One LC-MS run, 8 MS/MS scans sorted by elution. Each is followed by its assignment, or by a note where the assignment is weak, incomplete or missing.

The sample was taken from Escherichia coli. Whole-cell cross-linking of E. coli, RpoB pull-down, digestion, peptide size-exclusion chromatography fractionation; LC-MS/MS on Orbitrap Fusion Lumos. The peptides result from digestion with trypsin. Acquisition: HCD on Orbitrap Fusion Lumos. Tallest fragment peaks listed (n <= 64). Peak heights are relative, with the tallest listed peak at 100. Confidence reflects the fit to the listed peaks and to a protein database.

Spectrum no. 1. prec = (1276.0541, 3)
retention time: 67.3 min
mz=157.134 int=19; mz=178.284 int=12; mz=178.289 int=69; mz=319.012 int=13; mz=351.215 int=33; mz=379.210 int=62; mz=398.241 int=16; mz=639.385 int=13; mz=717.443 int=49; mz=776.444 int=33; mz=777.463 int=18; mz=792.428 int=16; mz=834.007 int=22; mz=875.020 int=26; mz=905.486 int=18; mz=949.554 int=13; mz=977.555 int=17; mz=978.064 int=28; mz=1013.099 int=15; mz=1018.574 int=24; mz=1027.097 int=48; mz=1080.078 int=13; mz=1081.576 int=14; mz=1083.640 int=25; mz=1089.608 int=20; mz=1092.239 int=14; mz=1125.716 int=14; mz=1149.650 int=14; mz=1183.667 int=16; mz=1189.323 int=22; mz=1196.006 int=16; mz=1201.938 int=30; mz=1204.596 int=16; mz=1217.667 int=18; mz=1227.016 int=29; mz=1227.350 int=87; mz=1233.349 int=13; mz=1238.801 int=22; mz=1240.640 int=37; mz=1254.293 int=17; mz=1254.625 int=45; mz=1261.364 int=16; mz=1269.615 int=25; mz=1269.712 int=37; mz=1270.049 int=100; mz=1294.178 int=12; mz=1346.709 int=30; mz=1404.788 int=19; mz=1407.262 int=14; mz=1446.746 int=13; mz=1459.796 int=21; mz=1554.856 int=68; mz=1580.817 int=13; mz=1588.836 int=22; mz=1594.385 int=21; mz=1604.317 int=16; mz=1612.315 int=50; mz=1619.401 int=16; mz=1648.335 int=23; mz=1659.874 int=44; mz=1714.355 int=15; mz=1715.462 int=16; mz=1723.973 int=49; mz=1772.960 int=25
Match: GLAHPLKPVVLLGSNGLTEGVLAEIEQALEHHELIK picked at isotope +1 (prob. 99%)
Share of listed intensity explained: 54%
Peak labels: 1270.05 [precursor-NH3 3+] | 1554.86 [y29 2+] | 379.21 [b4] | 717.44 [b7] | 1723.97 [y32 2+] | 1027.10 [b21 2+] | 1659.87 [y14] | 1269.71 [precursor-H2O 3+] | 351.22 [a4] | 776.44 [y6] | 1346.71 [y11] | 978.06 [b20 2+ isotope] | 1772.96 [y15] | 1083.64 [b22 2+] | 1018.57 [y8] | 1588.84 [y13] | 1238.80 [b12] | 834.01 [b17 2+] | 1459.80 [y12] | 1089.61 [y9] | 905.49 [y7] | 1217.67 [y10] | 777.46 [b16 2+] | 977.56 [b20 2+] | 1715.46 [y32-NH3 2+] | 1407.26 [y26 2+] | 1125.72 [b11] | 639.39 [y5] | 1080.08 [y19 2+] | 1294.18 [y24 2+]

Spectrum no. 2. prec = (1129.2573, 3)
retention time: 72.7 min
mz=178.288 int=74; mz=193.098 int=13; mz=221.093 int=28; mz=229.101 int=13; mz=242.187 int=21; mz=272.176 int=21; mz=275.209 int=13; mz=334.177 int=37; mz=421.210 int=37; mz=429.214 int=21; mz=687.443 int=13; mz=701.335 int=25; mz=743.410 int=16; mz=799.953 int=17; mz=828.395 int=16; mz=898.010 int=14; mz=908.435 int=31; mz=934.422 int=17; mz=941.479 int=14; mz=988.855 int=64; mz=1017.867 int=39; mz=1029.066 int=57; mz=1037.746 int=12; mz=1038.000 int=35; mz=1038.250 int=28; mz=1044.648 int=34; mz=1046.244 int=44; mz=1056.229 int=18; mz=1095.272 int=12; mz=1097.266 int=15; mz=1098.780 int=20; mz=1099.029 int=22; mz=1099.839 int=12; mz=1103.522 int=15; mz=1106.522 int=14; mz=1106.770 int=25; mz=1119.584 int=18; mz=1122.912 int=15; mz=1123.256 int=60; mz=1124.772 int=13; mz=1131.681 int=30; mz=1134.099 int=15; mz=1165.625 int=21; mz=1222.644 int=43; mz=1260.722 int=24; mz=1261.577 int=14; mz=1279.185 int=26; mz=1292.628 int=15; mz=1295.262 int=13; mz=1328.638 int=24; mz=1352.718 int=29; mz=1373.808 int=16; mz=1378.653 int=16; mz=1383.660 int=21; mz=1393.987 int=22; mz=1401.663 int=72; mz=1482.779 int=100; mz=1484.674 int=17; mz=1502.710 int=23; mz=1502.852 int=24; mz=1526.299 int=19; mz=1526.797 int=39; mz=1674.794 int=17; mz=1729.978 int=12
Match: QAIEQLAEHVPGVLLLTATPEQLGMESHFAR (prob. 60%) / something unlisted (prob. 40%)
Peak labels: 1401.66 [y12] | 1123.26 [precursor-H2O 3+] | 701.34 [y12 2+] | 1502.71 [y13] | 1383.66 [y12-H2O] | 1119.58 [b10] | 799.95 [b15 2+] | 934.42 [y8] | 1674.79 [y15] | 743.41 [b14 2+] | 1134.10 [y21 2+] | 898.01 [b17-H2O 2+]

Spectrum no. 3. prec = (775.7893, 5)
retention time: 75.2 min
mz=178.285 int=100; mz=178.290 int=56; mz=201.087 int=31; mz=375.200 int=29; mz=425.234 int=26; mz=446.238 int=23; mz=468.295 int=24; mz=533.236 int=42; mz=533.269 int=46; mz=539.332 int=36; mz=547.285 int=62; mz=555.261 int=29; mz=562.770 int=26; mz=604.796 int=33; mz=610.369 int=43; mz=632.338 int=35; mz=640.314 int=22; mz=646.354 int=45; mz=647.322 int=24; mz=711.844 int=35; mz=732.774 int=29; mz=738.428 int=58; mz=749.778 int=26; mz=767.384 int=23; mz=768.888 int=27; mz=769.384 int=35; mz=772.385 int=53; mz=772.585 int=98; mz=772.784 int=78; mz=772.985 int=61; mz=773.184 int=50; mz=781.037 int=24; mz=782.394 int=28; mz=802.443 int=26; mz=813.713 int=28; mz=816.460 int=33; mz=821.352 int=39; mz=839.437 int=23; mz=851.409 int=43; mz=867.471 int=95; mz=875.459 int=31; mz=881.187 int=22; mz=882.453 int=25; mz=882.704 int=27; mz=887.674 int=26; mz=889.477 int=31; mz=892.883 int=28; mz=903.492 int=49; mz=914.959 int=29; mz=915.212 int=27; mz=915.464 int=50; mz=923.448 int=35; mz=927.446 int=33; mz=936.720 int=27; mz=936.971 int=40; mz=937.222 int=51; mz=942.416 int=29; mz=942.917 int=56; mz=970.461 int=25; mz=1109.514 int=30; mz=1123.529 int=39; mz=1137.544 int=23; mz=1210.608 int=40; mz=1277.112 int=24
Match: MSMGHEVVGHWFNEE(me)VKENLALLDEVEQAAHALK (prob. 35%) / something unlisted (prob. 65%)
Peak labels: 772.59 [precursor-NH3 5+ isotope] | 867.47 [y8] | 772.78 [precursor-NH3 5+ 2nd isotope] | 772.99 [precursor-NH3 5+ 3rd isotope] | 738.43 [y7] | 942.92 [b16 2+ isotope] | 772.39 [precursor-NH3 5+] | 851.41 [b22 3+] | 610.37 [y6] | 533.24 [b10 2+] | 1210.61 [y11] | 821.35 [b14 2+] | 539.33 [y5] | 927.45 [b24 3+] | 875.46 [y23 3+] | 942.42 [b16 2+] | 813.71 [b21 3+] | 892.88 [b15 2+] | 802.44 [y15-NH3 2+] | 425.23 [y8-H2O 2+] | 970.46 [b25 3+] | 468.30 [y4]

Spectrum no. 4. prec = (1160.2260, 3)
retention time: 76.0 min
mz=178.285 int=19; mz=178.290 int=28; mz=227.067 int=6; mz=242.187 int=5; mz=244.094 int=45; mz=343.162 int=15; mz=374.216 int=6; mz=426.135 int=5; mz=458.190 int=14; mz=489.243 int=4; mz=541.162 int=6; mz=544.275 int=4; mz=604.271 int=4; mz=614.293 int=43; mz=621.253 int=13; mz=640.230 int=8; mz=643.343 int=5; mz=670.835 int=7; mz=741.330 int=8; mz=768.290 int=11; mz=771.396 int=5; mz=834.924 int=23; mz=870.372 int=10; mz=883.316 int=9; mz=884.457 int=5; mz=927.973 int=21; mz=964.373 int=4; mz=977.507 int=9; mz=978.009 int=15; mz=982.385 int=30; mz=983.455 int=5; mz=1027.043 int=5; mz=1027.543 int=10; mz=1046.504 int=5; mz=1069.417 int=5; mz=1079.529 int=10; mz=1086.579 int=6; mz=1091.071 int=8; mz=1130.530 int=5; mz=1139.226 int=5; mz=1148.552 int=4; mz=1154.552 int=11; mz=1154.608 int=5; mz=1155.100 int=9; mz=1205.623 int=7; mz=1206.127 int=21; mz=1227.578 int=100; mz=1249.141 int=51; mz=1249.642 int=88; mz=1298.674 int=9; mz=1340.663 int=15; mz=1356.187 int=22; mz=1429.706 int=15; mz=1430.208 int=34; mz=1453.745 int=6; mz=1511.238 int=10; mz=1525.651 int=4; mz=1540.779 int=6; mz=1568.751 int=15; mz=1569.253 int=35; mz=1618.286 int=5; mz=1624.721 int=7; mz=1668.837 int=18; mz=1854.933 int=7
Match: DQVDYM(ox)DVSTQQVVSVGASLIPFLEHDDANR(me) (prob. 60%) / DQVDYM(ox)DVSTQQVVSVGASLIPFLEHDD(me)ANR (prob. 25%) / DQVDYM(ox)DVSTQQVVSVGASLIPFLEHD(me)DANR (prob. 5%) / something unlisted (prob. 10%)
Localization is not certain.
Peak labels (first sequence): 1227.58 [y10] | 1249.64 [y23 2+ isotope] | 1249.14 [y23 2+] | 244.09 [b2] | 614.29 [y10 2+] | 1569.25 [y28 2+ isotope] | 1430.21 [y26 2+ isotope] | 982.39 [b8] | 834.92 [y15 2+] | 1356.19 [y25 2+] | 927.97 [y17 2+] | 1668.84 [y15] | 1568.75 [y28 2+] | 343.16 [b3] | 978.01 [y18 2+ isotope] | 1429.71 [y26 2+] | 1340.66 [y11] | 458.19 [b4] | 621.25 [b5] | 768.29 [b6] | 1154.55 [precursor-NH3 3+] | 870.37 [y7] | 1511.24 [y27 2+] | 1027.54 [y19 2+ isotope] | 977.51 [y18 2+] | 1155.10 [y21 2+] | 1298.67 [y24 2+] | 883.32 [b7] | 741.33 [y6] | 1091.07 [y20 2+] | 670.84 [y11 2+] | 1854.93 [y17] | 1205.62 [y22 2+] | 1624.72 [b14] | 541.16 [DYM(ox)D internal] | 374.22 [y3] | 1540.78 [y13] | 1453.75 [y12] | 227.07 [b2-NH3] | 1027.04 [y19 2+] | 983.46 [y8] | 1618.29 [y29 2+] | 884.46 [y16 2+] | 426.14 [DYM(ox) internal] | 1069.42 [b9] | 1130.53 [y9] | 1525.65 [b13] | 964.37 [b8-H2O] | 604.27 [y5] | 489.24 [y4]

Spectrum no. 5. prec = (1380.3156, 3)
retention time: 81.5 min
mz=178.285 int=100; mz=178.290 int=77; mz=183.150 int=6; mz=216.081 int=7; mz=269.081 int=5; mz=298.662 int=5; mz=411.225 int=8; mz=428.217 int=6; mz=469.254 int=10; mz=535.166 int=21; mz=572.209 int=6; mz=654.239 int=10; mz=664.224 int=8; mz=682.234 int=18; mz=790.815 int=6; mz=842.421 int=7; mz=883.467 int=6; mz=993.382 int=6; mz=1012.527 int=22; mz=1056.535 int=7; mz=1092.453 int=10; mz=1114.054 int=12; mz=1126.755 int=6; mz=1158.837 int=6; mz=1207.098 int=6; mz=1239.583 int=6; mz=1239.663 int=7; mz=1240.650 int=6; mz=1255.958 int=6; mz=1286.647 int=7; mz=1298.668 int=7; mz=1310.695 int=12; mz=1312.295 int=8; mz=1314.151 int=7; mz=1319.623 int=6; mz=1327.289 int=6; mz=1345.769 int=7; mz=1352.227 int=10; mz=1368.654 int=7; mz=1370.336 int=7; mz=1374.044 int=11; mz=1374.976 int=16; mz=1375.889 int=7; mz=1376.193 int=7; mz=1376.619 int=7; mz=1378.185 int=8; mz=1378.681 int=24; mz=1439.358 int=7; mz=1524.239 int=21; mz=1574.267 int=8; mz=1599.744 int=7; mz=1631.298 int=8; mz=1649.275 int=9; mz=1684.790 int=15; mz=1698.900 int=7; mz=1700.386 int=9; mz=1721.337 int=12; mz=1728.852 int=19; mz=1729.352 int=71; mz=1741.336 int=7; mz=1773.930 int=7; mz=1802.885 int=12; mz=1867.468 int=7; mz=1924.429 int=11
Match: C(cam)MDQFPVDVYQGGAGTSVN(deam)MNTNEVLANIGLELMGHQK (prob. 70%) / C(cam)MDQFPVDVYQGGAGTSVNMN(deam)TNEVLANIGLELMGHQK (prob. 10%) / something unlisted (prob. 20%)
Localization is not certain.
Peak labels (first sequence): 1729.35 [y33 2+] | 1378.68 [y27 2+] | 1012.53 [y9] | 1524.24 [y29 2+] | 535.17 [b4] | 682.23 [b5] | 1802.89 [y34 2+] | 1114.05 [y20 2+] | 1310.70 [y12] | 1924.43 [y36 2+] | 654.24 [a5] | 1092.45 [b9] | 469.25 [y4] | 411.23 [PVDV internal] | 1631.30 [y31 2+] | 664.22 [b5-H2O] | 1056.54 [y19 2+] | 1239.66 [y11] | 842.42 [y7] | 883.47 [y16 2+] | 993.38 [b8] | 1207.10 [y22 2+]

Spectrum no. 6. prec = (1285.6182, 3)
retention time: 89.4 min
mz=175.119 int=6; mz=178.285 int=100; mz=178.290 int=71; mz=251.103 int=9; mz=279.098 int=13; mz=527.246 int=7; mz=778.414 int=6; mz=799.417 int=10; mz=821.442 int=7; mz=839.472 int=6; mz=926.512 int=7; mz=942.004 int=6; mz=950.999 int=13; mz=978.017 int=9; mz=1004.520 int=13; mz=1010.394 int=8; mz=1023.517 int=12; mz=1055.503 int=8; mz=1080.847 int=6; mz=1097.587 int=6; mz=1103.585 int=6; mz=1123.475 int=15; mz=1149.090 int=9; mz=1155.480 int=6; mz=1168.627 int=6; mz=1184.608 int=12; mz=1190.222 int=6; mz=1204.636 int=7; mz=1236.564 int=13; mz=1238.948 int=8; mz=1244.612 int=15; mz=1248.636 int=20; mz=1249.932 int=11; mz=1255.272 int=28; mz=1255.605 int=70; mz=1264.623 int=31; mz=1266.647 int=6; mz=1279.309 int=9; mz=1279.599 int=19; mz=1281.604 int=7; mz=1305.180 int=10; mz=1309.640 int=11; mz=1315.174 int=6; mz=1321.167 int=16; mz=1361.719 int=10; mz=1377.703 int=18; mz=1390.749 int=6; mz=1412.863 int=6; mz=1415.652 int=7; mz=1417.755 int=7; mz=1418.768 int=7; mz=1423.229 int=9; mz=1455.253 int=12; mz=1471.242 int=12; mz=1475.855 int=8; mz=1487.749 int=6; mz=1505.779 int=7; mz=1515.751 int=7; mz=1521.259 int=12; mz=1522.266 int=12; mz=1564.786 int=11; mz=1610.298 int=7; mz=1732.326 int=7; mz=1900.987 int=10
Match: THYPAIDGLINAGAQC(cam)IQADFSTNDGVMAFADEVLK picked at isotope +2 (prob. 60%) / something unlisted (prob. 40%)
Peak labels: 1248.64 [b12-H2O] | 1023.52 [y9] | 1055.50 [b20 2+] | 821.44 [y7] | 1415.65 [b27 2+] | 1266.65 [b12]

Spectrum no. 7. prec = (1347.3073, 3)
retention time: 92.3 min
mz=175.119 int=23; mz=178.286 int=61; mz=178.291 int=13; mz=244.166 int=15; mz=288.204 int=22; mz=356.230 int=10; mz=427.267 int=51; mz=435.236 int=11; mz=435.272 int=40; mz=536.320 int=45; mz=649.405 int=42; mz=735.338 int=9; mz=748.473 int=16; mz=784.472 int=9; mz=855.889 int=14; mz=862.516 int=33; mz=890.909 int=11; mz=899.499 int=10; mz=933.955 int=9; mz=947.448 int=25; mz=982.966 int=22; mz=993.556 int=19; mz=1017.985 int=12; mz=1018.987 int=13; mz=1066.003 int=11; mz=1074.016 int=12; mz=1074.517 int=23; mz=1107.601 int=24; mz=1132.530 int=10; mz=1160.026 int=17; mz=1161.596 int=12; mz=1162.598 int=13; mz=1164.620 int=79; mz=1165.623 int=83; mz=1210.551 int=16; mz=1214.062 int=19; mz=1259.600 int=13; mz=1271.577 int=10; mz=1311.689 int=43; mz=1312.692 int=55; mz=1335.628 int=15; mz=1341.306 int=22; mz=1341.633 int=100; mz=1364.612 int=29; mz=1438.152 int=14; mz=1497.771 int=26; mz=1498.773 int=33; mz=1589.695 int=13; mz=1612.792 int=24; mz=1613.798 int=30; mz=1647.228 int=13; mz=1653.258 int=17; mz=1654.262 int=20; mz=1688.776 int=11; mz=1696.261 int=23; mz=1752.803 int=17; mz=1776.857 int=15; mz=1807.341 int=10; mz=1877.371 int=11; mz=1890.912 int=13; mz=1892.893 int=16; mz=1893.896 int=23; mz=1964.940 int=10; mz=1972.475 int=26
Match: KQVAPFLDFDC(cam)GEN(deam)SAIAANNYDWFGNMNVLTFLR picked at isotope +1 (prob. 60%) / KQVAPFLDFDC(cam)GENSAIAANN(deam)YDWFGNMNVLTFLR picked at isotope +1 (prob. 15%) / KQVAPFLDFDC(cam)GENSAIAAN(deam)NYDWFGNMNVLTFLR picked at isotope +1 (prob. 10%)
Peak labels (first sequence): 1165.62 [y10 isotope] | 1164.62 [y10] | 1312.69 [y11 isotope] | 427.27 [b4] | 536.32 [y4] | 1311.69 [y11] | 649.41 [y5] | 435.27 [y3] | 1498.77 [y12 isotope] | 862.52 [y7] | 1613.80 [y13 isotope] | 1364.61 [b24 2+] | 1497.77 [y12] | 947.45 [b17 2+] | 1612.79 [y13] | 1107.60 [y9] | 175.12 [y1] | 982.97 [b18 2+] | 288.20 [y2] | 993.56 [y8] | 1214.06 [b22 2+] | 748.47 [y6] | 1438.15 [b25 2+] | 1162.60 [b10 isotope] | 1161.60 [b10] | 1271.58 [b23 2+] | 356.23 [b3] | 1132.53 [b21 2+] | 899.50 [b8] | 784.47 [b7] | 735.34 [PFLDFD internal]

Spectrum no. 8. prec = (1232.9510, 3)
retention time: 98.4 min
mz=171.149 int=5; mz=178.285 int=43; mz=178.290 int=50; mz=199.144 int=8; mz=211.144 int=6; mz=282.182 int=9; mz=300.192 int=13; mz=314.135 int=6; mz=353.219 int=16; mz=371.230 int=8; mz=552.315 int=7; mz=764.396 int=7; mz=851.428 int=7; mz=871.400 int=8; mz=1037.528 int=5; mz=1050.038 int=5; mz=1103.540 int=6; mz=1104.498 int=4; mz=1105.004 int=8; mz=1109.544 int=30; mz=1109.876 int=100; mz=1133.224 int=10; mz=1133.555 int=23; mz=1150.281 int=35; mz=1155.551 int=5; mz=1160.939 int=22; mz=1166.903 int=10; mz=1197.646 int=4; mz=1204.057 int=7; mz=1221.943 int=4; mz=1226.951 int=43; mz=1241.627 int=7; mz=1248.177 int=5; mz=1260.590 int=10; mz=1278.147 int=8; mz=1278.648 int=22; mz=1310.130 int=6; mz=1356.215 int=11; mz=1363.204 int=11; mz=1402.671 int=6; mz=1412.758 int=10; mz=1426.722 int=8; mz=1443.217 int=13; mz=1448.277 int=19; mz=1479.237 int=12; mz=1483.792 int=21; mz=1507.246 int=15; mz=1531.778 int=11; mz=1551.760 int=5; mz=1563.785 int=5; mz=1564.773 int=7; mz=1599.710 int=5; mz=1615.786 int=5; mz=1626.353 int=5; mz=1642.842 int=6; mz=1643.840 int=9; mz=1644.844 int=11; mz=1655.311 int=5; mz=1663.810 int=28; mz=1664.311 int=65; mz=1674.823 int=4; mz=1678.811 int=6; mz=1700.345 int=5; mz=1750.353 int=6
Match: VVTAPTN(deam)GAC(cam)GIVPAVLAYYDHFIESVSPDIYTR (prob. 90%)
Precursor mass error: +3.5 ppm; Share of listed intensity explained: 42%
Peak labels: 1664.31 [y30 2+ isotope] | 1226.95 [precursor-H2O 3+] | 1663.81 [y30 2+] | 1133.56 [y31 3+ isotope] | 1278.65 [y22 2+ isotope] | 353.22 [b4-H2O] | 1507.25 [y27 2+] | 1443.22 [y25 2+] | 300.19 [b3] | 1363.20 [y24 2+] | 1166.90 [y32 3+] | 1133.22 [y31 3+] | 282.18 [b3-H2O] | 1278.15 [y22 2+] | 1426.72 [y12] | 199.14 [b2] | 371.23 [b4] | 764.40 [y6] | 851.43 [y7] | 552.32 [y4] | 1241.63 [b13] | 1564.77 [y28 2+] | 1678.81 [y14] | 314.14 [PTN(deam) internal] | 171.15 [a2] | 1655.31 [y30-NH3 2+] | 1037.53 [y9] | 1563.79 [y13]